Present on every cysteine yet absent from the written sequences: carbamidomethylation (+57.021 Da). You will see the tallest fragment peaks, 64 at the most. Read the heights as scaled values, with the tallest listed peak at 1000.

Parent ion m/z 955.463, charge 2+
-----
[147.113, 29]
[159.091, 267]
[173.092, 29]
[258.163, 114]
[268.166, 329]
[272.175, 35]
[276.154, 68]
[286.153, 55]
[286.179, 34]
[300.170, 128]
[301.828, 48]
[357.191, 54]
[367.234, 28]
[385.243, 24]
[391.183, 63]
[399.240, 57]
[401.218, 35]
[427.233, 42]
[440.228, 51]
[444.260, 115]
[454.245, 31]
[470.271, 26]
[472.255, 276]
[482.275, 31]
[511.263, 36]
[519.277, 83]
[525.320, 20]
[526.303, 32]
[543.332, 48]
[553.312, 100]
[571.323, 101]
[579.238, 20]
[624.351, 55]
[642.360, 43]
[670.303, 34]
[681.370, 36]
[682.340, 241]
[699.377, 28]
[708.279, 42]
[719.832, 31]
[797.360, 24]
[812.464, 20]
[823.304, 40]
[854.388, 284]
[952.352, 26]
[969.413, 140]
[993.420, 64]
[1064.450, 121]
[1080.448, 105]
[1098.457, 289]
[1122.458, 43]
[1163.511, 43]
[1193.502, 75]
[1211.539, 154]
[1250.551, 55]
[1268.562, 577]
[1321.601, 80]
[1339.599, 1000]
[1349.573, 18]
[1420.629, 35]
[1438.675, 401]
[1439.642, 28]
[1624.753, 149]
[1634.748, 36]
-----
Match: ATIWVAGIEDGDYKDEK
Probability: 0.99
Monoisotopic mass: 1908.9105 Da | Cleavages seen: 15 of 16 | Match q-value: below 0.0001 | Protein: type I protein arginine methyltransferase (SMACR_05186, A0A8S8ZTW4) | Position in protein: 131-147 | Neutral mass: 1908.911 Da
Assigned peaks:
-----
[147.113, 29] (y1)
[159.091, 267] (imm(W))
[173.092, 29] (b2)
[258.163, 114] (?)
[268.166, 329] (b3-H2O)
[272.175, 35] (internal-IW-CO)
[276.154, 68] (y2)
[286.153, 55] (internal-WV)
[286.179, 34] (b3)
[300.170, 128] (internal-IW)
[301.828, 48] (?)
[357.191, 54] (internal-WVA)
[367.234, 28] (?)
[385.243, 24] (?)
[391.183, 63] (y3)
[399.240, 57] (internal-IWV)
[401.218, 35] (internal-TIW)
[427.233, 42] (?)
[440.228, 51] (?)
[444.260, 115] (a4)
[454.245, 31] (b4-H2O)
[470.271, 26] (?)
[472.255, 276] (b4)
[482.275, 31] (?)
[511.263, 36] (?)
[519.277, 83] (y4)
[525.320, 20] (?)
[526.303, 32] (?)
[543.332, 48] (a5)
[553.312, 100] (b5-H2O)
[571.323, 101] (b5)
[579.238, 20] (?)
[624.351, 55] (b6-H2O)
[642.360, 43] (b6)
[670.303, 34] (y12++)
[681.370, 36] (b7-H2O)
[682.340, 241] (y5)
[699.377, 28] (b7)
[708.279, 42] (?)
[719.832, 31] (y13++)
[797.360, 24] (y6)
[812.464, 20] (b8)
[823.304, 40] (?)
[854.388, 284] (y7)
[952.352, 26] (?)
[969.413, 140] (y8)
[993.420, 64] (?)
[1064.450, 121] (?)
[1080.448, 105] (y9-H2O)
[1098.457, 289] (y9)
[1122.458, 43] (?)
[1163.511, 43] (?)
[1193.502, 75] (?)
[1211.539, 154] (y10)
[1250.551, 55] (y11-H2O)
[1268.562, 577] (y11)
[1321.601, 80] (?)
[1339.599, 1000] (y12)
[1349.573, 18] (?)
[1420.629, 35] (?)
[1438.675, 401] (y13)
[1439.642, 28] (?)
[1624.753, 149] (y14)
[1634.748, 36] (?)
-----

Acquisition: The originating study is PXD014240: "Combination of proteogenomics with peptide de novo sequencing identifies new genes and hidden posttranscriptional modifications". Origin (species): Sordaria macrospora. Sample conditions: strain: R19027 (wild type); genotype: wild type; genome: PRJNA391581; material: mycelium; time: 7 days; medium: BMM liquid medium; method: trypsin digestion, pH 8. Proteolysis was carried out with trypsin.